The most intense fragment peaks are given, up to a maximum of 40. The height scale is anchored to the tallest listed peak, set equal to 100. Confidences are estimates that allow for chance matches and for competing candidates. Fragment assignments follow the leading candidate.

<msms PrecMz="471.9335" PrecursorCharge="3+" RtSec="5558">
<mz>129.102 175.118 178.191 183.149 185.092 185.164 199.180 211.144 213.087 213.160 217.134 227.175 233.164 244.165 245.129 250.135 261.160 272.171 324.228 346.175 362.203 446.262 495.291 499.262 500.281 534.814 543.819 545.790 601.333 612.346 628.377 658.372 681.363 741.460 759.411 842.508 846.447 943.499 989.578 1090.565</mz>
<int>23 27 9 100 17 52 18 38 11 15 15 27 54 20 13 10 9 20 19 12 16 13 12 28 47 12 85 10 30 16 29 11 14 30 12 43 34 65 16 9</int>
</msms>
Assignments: 183.149 [a2] | 943.499 [y8] | 211.144 [b2] | 846.447 [y7] | 499.262 [y4] | 129.102 [y1-18] | 324.228 [b3] | 612.346 [y5] | 362.203 [y3] | 759.411 [y6] | 545.790 [y9(2+)] | 250.135 [y4(2+)] | 1090.565 [y9]
Likeliest peptide: PILFPSFIHSQK (confidence 0.99)
Mods: none; Theoretical neutral mass: 1412.7816 Da; Bonds covered: 8 of 11; Taxon: Homo sapiens; Neutral mass: 1412.779 Da; Order not fixed by the main ion series: P1-I2, S10-K12

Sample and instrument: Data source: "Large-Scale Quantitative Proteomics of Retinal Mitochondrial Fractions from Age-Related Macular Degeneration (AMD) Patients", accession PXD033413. The specimen is from Homo sapiens. Protease used: trypsin. What were the spectra measured on? Orbitrap Fusion Lumos.